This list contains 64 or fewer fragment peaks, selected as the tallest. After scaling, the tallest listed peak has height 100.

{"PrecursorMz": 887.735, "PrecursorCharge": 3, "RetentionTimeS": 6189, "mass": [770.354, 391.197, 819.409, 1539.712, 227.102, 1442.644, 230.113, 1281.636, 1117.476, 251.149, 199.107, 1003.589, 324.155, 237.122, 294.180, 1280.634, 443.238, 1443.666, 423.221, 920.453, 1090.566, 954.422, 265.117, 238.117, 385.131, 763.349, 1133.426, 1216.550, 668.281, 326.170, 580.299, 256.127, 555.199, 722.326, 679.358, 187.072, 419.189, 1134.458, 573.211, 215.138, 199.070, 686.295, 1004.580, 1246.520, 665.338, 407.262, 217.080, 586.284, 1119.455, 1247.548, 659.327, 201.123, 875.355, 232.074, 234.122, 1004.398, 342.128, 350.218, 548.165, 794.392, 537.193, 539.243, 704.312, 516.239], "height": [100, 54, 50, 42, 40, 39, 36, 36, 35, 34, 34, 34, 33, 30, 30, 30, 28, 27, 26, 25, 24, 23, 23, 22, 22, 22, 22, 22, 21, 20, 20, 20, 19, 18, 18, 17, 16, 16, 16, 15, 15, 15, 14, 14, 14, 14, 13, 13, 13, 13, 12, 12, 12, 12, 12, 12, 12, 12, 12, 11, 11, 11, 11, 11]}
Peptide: ESEGSTIPTGYPPEVYC(cam)EEELFK
Match confidence: 99%
Intensity explained: 40%; Bond coverage: 11 of 22; Residues the ladder does not order: E1-S2, E3-I7, P8-Y11, P13-E14, F22-K23
Labelled peaks: 199.070: b2-18, 217.080: b2, 238.117: internal PTG-18, 256.127: internal PTG, 294.180: y2, 324.155: internal PPE, 326.170: internal PEV, 385.131: b4-18, 407.262: y3, 419.189: internal PTGY, 423.221: internal PPEV, 548.165: internal C(cam)EEE, 573.211: b6-18, 586.284: internal PPEVY, 665.338: y5, 686.295: b7-18, 704.312: b7, 770.354: y12(2+), 794.392: y6, 954.422: y7, 1117.476: y8, 1216.550: y9, 1442.644: y11, 1539.712: y12

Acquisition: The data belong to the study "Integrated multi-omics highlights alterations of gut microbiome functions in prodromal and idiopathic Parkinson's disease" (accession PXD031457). Sample details: organism: human gut metagenome; material: feces. Protein digestion was performed with trypsin. Spectra were acquired on Q Exactive HF.